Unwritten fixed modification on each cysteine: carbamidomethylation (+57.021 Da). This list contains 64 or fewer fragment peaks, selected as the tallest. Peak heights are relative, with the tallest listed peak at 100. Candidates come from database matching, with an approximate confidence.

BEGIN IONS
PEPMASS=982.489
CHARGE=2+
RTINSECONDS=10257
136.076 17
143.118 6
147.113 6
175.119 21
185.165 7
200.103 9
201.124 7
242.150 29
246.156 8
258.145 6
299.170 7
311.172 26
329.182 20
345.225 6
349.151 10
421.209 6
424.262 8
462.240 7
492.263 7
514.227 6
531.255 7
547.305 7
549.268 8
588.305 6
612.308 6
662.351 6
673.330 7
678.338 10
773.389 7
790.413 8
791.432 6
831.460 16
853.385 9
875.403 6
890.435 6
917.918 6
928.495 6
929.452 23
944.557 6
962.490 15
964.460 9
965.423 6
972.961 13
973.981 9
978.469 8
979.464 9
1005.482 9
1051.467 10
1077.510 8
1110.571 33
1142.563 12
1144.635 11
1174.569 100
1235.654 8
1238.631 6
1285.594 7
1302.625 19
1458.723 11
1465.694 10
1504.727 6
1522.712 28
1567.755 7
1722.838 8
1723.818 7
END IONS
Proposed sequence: LQSIGYQPDGNLWM[Oxidation]VAR
Probability: 99%
PTMs: oxidation on M14; Formula: C87H134N24O26S; Calculated mass: 1962.9622 Da; Bonds covered: 14 of 16; Measured neutral mass: 1962.963 Da
Assignments:
1174.569 → y10
1110.571 → y10-CH4SO
242.150 → b2
1522.712 → y13
311.172 → b3-H2O
175.119 → y1
329.182 → b3
1302.625 → y11
136.076 → immonium Y
962.490 → y8
1458.723 → y13-CH4SO
349.151 → internal GYQ
1465.694 → y12
678.338 → y5
973.981 → precursor-NH3++
1722.838 → y15
790.413 → b7
1077.510 → y9
246.156 → y2
201.124 → internal SI
1285.594 → y11-NH3
492.263 → y4
773.389 → b7-NH3
1238.631 → y11-CH4SO
662.351 → b6
421.209 → internal SIGY
791.432 → y6
345.225 → y3
258.145 → internal SIG

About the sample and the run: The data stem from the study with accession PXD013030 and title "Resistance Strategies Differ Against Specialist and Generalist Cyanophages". Experimental condition: organism: Synechococcus; treatment: cyanophage infection. enzyme=trypsin. Spectra from Q Exactive, fragmentation method HCD.